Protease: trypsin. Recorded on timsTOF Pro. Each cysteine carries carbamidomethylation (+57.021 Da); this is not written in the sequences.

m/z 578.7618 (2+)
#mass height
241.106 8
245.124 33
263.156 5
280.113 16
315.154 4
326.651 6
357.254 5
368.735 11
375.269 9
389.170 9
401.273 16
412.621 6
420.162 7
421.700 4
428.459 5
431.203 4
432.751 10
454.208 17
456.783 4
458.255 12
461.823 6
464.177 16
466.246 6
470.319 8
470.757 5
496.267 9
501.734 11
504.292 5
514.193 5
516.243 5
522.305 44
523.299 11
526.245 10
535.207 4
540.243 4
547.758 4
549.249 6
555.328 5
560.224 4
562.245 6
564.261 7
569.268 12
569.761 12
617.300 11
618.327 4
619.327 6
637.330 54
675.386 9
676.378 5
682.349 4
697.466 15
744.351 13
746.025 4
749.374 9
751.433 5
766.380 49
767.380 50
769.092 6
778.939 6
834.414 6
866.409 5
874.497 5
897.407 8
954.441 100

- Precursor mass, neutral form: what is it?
  The calculation (m/z − 1.00728) × 2 returns 1155.509 Da.

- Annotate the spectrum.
  245.12: y2-17 | 504.29: y4-18 | 522.31: y4 | 569.76: precursor-18^2 | 619.33: y5-18 | 637.33: y5 | 766.38: y6 | 897.41: y7 | 954.44: y8

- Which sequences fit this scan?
  AMGMEDFISR [99%]